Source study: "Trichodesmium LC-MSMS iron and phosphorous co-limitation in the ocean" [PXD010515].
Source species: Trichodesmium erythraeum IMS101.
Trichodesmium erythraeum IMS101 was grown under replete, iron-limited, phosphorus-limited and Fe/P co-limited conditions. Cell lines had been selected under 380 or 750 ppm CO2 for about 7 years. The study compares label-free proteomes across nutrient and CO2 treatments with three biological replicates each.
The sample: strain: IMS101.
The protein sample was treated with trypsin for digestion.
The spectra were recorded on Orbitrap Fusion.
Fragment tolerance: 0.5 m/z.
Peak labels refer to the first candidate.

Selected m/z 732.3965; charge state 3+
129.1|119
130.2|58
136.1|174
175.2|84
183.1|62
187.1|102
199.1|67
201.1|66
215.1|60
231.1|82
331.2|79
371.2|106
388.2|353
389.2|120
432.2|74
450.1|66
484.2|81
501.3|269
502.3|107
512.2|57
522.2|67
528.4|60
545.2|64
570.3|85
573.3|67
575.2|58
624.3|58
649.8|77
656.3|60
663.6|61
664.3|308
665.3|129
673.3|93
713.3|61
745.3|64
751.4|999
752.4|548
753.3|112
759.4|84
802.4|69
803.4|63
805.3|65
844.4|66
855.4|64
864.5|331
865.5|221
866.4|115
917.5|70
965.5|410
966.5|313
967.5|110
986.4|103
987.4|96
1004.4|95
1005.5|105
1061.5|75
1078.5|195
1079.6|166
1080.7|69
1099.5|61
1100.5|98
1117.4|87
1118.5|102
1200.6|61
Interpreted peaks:
* 136.1 = immonium Y
* 175.2 = y1
* 183.1 = b2-NH3
* 331.2 = y3
* 371.2 = y4-NH3
* 388.2 = y4
* 389.2 = y4 isotope
* 484.2 = y5-NH3
* 501.3 = y5
* 502.3 = y5 isotope
* 545.2 = a5
* 573.3 = b5
* 656.3 = b6-H2O
* 664.3 = y6
* 665.3 = y6 isotope
* 751.4 = y7
* 752.4 = y7 isotope
* 864.5 = y8
* 865.5 = y8 isotope
* 917.5 = b9
* 965.5 = y9
* 966.5 = y9 isotope
* 986.4 = b10-H2O
* 1004.4 = b10
* 1061.5 = y10-NH3
* 1078.5 = y10
* 1079.6 = y10 isotope
* 1099.5 = b11-H2O
* 1100.5 = b11-NH3
* 1117.4 = b11
Proposed peptide: AKELMTEGGSILTLSYLGGVR (99%)
Molecular formula: C96H163N25O31S; Mass error: +0.4 ppm; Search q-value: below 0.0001; From protein: Enoyl-[acyl-carrier-protein] reductase [NADH] (fabI, Q93DR0); Residues: 133-153; Species: Trichodesmium erythraeum; Neutral mass: 2194.168 Da; Order taken from the database: A1-M5, T6-G9, G19-V20